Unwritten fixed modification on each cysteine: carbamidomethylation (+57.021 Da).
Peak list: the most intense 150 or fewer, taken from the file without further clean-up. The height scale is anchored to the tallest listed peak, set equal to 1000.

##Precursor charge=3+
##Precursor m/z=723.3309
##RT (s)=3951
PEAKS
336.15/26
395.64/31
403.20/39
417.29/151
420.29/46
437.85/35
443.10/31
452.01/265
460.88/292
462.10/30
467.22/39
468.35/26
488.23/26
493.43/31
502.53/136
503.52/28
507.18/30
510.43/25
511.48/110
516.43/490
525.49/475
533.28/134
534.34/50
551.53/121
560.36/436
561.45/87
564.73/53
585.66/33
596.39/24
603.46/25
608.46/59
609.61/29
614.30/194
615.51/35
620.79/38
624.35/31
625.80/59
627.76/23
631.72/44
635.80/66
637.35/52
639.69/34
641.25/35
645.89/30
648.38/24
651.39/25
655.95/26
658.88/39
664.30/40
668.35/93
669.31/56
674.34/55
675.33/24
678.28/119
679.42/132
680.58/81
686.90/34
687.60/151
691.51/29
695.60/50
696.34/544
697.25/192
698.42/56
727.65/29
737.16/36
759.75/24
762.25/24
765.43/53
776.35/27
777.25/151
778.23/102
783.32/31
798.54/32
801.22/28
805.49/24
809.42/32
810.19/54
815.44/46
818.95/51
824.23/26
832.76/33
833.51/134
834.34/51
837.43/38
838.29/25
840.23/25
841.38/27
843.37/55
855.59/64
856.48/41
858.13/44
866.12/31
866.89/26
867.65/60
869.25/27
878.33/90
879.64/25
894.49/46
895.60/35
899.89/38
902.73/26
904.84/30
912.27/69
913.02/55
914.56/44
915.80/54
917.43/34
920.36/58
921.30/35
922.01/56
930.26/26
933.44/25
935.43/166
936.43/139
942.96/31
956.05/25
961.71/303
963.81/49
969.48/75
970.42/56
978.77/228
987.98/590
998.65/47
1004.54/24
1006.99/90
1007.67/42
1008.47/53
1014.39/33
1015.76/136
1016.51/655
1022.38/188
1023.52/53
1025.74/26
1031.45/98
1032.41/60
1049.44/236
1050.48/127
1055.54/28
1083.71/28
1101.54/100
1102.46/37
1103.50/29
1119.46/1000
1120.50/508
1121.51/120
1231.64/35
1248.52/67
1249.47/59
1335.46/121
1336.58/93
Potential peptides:
1. HGPQLYHSEPSGTYFRYE (confidence 0.99)
Modifications: none
Elemental formula: C99H134N26O30
Calculated mass: 2166.9759 Da
Precursor error: -2.3 ppm
Backbone bonds with an ion: 11 of 17
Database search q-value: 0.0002
Protein's organism: Schizosaccharomyces pombe
Observed mass: 2166.971 Da
Peak assignments: 467.22 [y3] | 614.30 [y4] | 777.25 [y5] | 878.33 [y6] | 935.43 [y7] | 1022.38 [y8] | 1119.46 [y9] | 560.36 [y9^2] | 1248.52 [y10] | 1335.46 [y11] | 420.29 [b4] | 533.28 [b5] | 833.51 [b7] | 417.29 [b7^2] | 460.88 [b8^2] | 1049.44 [b9] | 525.49 [b9^2] | 917.43 [y7-18] | 1101.54 [y9-18] | 1006.99 [y17-18^2] | 815.44 [b7-18] | 1031.45 [b9-18] | 516.43 [b9-18^2] | 668.35 [y11^2 or a6] | 696.34 [b6 or b13^2] | 534.34 [b5+i] | 834.34 [b7+i] | 1023.52 [y8+i] | 1050.48 [b9+i] | 1120.50 [y9+i] | 1249.47 [y10+i] | 1336.58 [y11+i]

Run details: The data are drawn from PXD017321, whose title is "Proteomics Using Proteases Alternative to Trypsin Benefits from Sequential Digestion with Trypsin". The biological material was derived from Schizosaccharomyces pombe OY26. Recorded for this sample: strain: oy26; material: whole cell lysate; extract: in-gel digest with GluC. Protease used: Glu-C. The measurements used LTQ Orbitrap Elite as the mass spectrometer and CID for fragmentation. MS2 resolution: low (0.5 m/z tolerance).